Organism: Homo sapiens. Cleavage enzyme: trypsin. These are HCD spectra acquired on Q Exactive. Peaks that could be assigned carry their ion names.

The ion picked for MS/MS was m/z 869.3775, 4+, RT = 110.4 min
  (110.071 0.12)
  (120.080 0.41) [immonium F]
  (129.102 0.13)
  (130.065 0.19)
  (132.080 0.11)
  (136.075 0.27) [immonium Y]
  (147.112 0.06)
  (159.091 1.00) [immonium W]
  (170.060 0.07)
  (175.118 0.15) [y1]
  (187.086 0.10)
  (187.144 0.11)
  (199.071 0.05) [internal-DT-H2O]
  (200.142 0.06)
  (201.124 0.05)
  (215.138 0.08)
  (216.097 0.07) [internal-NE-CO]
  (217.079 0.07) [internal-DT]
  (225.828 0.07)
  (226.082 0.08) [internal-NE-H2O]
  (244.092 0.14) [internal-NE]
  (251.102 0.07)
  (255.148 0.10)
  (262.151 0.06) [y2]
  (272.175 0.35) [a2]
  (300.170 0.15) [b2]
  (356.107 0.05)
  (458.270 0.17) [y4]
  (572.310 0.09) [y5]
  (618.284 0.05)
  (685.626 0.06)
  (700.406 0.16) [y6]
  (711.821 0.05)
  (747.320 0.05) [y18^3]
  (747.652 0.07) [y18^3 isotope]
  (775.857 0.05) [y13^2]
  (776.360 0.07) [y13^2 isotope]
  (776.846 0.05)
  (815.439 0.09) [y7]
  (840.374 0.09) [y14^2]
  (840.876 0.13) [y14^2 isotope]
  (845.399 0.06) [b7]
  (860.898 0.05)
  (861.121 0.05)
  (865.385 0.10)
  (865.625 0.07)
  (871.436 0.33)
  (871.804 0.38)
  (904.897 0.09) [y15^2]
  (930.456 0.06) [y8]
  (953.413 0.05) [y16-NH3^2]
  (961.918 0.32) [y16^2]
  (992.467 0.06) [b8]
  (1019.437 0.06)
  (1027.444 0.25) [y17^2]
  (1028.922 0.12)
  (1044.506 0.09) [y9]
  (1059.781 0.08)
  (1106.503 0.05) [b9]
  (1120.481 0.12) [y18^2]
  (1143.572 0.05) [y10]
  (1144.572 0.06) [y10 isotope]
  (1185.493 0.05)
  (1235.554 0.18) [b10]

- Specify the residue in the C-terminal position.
  Arginine (R)

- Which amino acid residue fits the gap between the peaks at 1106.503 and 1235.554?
  Difference 129.051, in line with glutamate (E) (residue mass 129.043).

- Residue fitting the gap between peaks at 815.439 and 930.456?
  Observed 115.017, residue mass 115.027, matched to aspartate (D).

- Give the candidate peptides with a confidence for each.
  - WILDTDTFNEWMNEEDYEVNDDKNPVSR (prob. 0.99)

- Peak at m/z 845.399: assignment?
  At m/z 845.399 the ion is b7, which denotes the first 7 residues (WILDTDT), charge 1+.

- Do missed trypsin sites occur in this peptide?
  Missed cleavage count: 1; located after K23.

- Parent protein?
  SWI/SNF complex subunit SMARCC2 (SMARCC2, Q8TAQ2), residues 241 to 268.

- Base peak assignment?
  The signal at m/z 159.091 corresponds to immonium W, namely the immonium ion of tryptophan.